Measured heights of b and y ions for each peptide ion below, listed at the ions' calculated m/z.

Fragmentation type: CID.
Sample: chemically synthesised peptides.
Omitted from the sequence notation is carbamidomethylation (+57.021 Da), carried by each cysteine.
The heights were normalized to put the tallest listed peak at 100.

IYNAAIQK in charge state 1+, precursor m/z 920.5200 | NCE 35
mz[275.171]=7 y2
mz[277.155]=2 b2
mz[388.255]=40 y3
mz[391.198]=14 b3
mz[459.293]=36 y4
mz[462.235]=16 b4
mz[530.330]=38 y5
mz[533.272]=100 b5
mz[644.373]=63 y6
mz[646.356]=67 b6
mz[774.414]=28 b7
mz[807.436]=10 y7

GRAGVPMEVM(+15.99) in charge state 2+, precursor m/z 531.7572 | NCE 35
mz[166.053]=13 y1
mz[265.122]=14 y2
mz[394.164]=3 y3
mz[399.700]=1 b8^2+
mz[441.257]=100 b5
mz[449.234]=13 b9^2+
mz[503.246]=3 y9^2+
mz[525.205]=1 y4
mz[622.258]=93 y5
mz[669.350]=7 b7
mz[798.393]=21 b8
mz[849.384]=1 y8
mz[897.461]=37 b9

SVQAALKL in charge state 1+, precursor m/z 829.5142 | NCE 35
mz[260.197]=8 y2
mz[315.166]=14 b3
mz[373.281]=16 y3
mz[386.203]=19 b4
mz[444.318]=16 y4
mz[457.241]=91 b5
mz[515.355]=16 y5
mz[570.325]=100 b6
mz[643.414]=11 y6
mz[698.420]=19 b7
mz[742.482]=3 y7

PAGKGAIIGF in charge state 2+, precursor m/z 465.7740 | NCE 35
mz[166.086]=34 y1
mz[169.097]=10 b2
mz[223.108]=67 y2
mz[226.119]=2 b3
mz[241.640]=2 b6^2+
mz[298.182]=7 b7^2+
mz[336.192]=30 y3
mz[354.214]=49 b4
mz[383.235]=22 b9^2+
mz[411.235]=3 b5
mz[449.276]=7 y4
mz[482.272]=12 b6
mz[577.334]=3 y6
mz[595.356]=73 b7
mz[708.440]=100 b8
mz[762.451]=48 y8
mz[765.462]=26 b9
mz[833.488]=25 y9

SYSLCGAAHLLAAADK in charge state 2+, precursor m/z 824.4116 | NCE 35
mz[251.103]=3 b2
mz[262.140]=6 y2
mz[333.177]=14 y3
mz[338.135]=9 b3
mz[404.214]=20 y4
mz[451.219]=3 b4
mz[475.251]=28 y5
mz[588.335]=26 y6
mz[599.306]=26 y12^2+
mz[611.249]=4 b5
mz[655.848]=29 y13^2+
mz[658.327]=2 b13^2+
mz[693.845]=5 b14^2+
mz[699.364]=80 y14^2+
mz[701.419]=31 y7
mz[739.308]=3 b7
mz[751.359]=1 b15^2+
mz[780.896]=8 y15^2+
mz[810.345]=6 b8
mz[838.478]=47 y8
mz[909.515]=65 y9
mz[947.404]=18 b9
mz[980.552]=19 y10
mz[1037.574]=100 y11
mz[1060.488]=30 b10
mz[1173.572]=51 b11
mz[1197.604]=81 y12
mz[1244.609]=28 b12
mz[1310.688]=10 y13
mz[1315.646]=36 b13
mz[1386.683]=22 b14
mz[1397.721]=11 y14
mz[1501.710]=24 b15

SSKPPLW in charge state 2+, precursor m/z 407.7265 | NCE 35
mz[175.071]=15 b2
mz[205.097]=62 y1
mz[249.140]=1 b5^2+
mz[303.166]=4 b3
mz[305.682]=2 b6^2+
mz[318.181]=2 y2
mz[364.211]=2 y6^2+
mz[497.272]=1 b5
mz[512.287]=18 y4
mz[610.356]=100 b6
mz[640.382]=44 y5
mz[727.414]=3 y6

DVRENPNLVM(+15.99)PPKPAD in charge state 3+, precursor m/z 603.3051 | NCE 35
mz[302.135]=8 y3
mz[312.671]=17 y6^2+
mz[371.204]=2 b3
mz[386.189]=41 y7^2+
mz[413.196]=8 b7^2+
mz[430.230]=1 y4
mz[435.723]=24 y8^2+
mz[469.738]=43 b8^2+
mz[492.265]=9 y9^2+
mz[500.246]=6 b4
mz[519.272]=67 b9^2+
mz[527.282]=5 y5
mz[549.287]=6 y10^2+
mz[592.790]=34 b10^2+
mz[614.289]=8 b5
mz[624.335]=100 y6
mz[641.316]=1 b11^2+
mz[689.843]=1 b12^2+
mz[719.356]=3 y13^2+
mz[753.890]=11 b13^2+
mz[771.371]=91 y7
mz[797.406]=8 y14^2+
mz[825.385]=6 b7
mz[837.935]=16 b15^2+
mz[870.439]=23 y8
mz[938.469]=24 b8
mz[983.523]=3 y9
mz[1037.537]=20 b9
mz[1184.573]=7 b10

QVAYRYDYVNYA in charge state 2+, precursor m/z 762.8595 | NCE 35
mz[253.118]=4 y2
mz[367.161]=7 y3
mz[448.717]=2 b7^2+
mz[466.230]=4 y4
mz[530.248]=1 b8^2+
mz[579.783]=4 b9^2+
mz[618.336]=3 b5
mz[629.293]=8 y5
mz[636.804]=34 b10^2+
mz[649.296]=2 y10^2+
mz[698.830]=2 y11^2+
mz[718.336]=100 b11^2+
mz[744.320]=2 y6
mz[781.399]=3 b6
mz[896.426]=7 b7
mz[907.383]=2 y7
mz[1059.489]=13 b8
mz[1063.484]=1 y8
mz[1158.558]=30 b9
mz[1226.548]=1 y9
mz[1272.601]=15 b10

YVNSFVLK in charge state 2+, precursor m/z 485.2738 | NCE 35
mz[260.197]=2 y2
mz[263.139]=27 b2
mz[359.265]=1 y3
mz[377.182]=3 b3
mz[506.334]=2 y4
mz[593.366]=7 y5
mz[707.409]=100 y6
mz[710.351]=2 b6
mz[806.477]=6 y7
mz[823.435]=3 b7

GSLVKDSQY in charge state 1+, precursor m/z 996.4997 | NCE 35
mz[357.213]=9 b4
mz[397.172]=1 y3
mz[485.308]=6 b5
mz[600.335]=32 b6
mz[640.294]=56 y5
mz[687.367]=22 b7
mz[739.362]=26 y6
mz[815.426]=100 b8
mz[852.446]=7 y7
mz[939.478]=1 y8

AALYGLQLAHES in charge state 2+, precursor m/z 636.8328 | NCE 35
mz[235.092]=3 y2
mz[256.166]=21 b3
mz[372.151]=87 y3
mz[399.211]=2 y7^2+
mz[419.229]=20 b4
mz[427.722]=3 y8^2+
mz[443.188]=43 y4
mz[476.250]=11 b5
mz[509.254]=13 y9^2+
mz[519.790]=4 b10^2+
mz[556.273]=62 y5
mz[565.796]=36 y10^2+
mz[584.311]=55 b11^2+
mz[589.334]=32 b6
mz[601.314]=6 y11^2+
mz[684.331]=44 y6
mz[717.393]=30 b7
mz[797.415]=28 y7
mz[830.477]=35 b8
mz[854.437]=99 y8
mz[901.514]=100 b9
mz[1017.500]=46 y9
mz[1038.573]=16 b10
mz[1130.584]=5 y10